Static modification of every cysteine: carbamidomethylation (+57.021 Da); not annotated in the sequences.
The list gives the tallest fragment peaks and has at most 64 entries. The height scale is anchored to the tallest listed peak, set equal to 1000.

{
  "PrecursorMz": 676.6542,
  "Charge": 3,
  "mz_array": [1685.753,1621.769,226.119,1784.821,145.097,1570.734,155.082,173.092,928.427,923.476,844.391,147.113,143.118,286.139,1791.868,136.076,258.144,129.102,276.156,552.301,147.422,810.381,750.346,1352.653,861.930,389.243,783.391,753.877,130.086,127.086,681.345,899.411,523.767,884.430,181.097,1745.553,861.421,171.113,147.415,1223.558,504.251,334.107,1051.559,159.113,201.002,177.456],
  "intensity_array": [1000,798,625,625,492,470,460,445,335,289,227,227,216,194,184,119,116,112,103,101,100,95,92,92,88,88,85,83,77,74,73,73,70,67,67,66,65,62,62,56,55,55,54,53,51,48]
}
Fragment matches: 129.102 (y1-H2O); 130.086 (y1-NH3); 136.076 (imm(Y)); 143.118 (internal-AV-CO); 145.097 (a2); 147.113 (y1); 155.082 (b2-H2O); 171.113 (internal-AV); 173.092 (b2); 226.119 (b3-H2O); 258.144 (y2-H2O); 276.156 (y2); 286.139 (internal-AVD); 334.107 (internal-DAM[Oxidation]); 389.243 (y3); 552.301 (y4); 681.345 (y5); 750.346 (y12^2); 810.381 (y6); 923.476 (y7); 928.427 (y16^2); 1051.559 (y8); 1352.653 (y11); 1570.734 (y13); 1685.753 (y14); 1784.821 (y15); 1791.868 (y16-CH4SO)
Peptide: ATAVDAM[Oxidation]DDAKIEEYLEK
How sure: 0.99
Modifications: oxidation on M7; Molecular formula: C86H138N20O34S; Bond coverage: 14 of 17; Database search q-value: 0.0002; Neutral mass: 2026.941 Da; Residues whose order the peaks leave open: A1-T2, D8-A10

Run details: Species in the dataset: Spodoptera frugiperda and Trichoplusia ni. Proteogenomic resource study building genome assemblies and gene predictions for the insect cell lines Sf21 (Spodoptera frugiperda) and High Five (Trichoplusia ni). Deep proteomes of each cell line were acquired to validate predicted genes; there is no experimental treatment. Conditions of this sample: strain: High Five; material: cells; extract: tryptic peptides, high pH reversed-phase prefractionated; method: MaxQuant Andromeda peak list, HCD FTMS. Digestion of the proteins employed trypsin. Fragments with a clear isotope pattern were recalculated as singly charged ions.